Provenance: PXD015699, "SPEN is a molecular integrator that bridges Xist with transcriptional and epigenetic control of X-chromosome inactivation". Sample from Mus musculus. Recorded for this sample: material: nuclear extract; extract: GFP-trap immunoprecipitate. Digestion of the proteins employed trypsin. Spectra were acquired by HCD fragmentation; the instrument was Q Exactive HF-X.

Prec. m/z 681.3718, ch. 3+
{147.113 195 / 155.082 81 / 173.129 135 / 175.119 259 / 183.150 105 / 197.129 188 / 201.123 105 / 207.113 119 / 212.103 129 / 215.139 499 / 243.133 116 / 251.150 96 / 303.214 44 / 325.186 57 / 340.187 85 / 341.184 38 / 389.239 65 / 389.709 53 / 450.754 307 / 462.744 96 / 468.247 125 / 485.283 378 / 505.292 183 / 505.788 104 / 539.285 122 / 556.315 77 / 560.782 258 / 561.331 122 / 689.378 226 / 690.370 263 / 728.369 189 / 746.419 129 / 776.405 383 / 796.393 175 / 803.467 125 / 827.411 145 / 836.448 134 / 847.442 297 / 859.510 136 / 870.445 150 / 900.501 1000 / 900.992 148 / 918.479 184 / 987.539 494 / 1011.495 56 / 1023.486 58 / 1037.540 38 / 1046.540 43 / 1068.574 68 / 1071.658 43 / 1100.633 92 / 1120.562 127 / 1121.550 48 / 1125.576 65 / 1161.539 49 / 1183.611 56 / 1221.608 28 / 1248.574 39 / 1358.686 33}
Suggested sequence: EIKDAKEQISPLETALEK (0.99)
Modifications: none
Elemental formula: C89H152N22O32
Error: -0.4 ppm
Intensity explained: 44%
Backbone bonds with an ion: 9 of 17
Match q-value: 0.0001
Protein match: DNA repair protein RAD50 (Rad50, P70388)
Annotated peaks:
  147.113 y1
  173.129 internal-IS-28
  201.123 internal-IS
  215.139 a2
  243.133 b2
  340.187 internal-PLE
  389.239 y3
  450.754 y8(2+)
  462.744 b8-18(2+)
  468.247 b4-18
  539.285 b5-18
  561.331 y5
  690.370 y6
  836.448 y15(2+)
  900.501 y8
  987.539 y9
  1100.633 y10
  1125.576 b10-17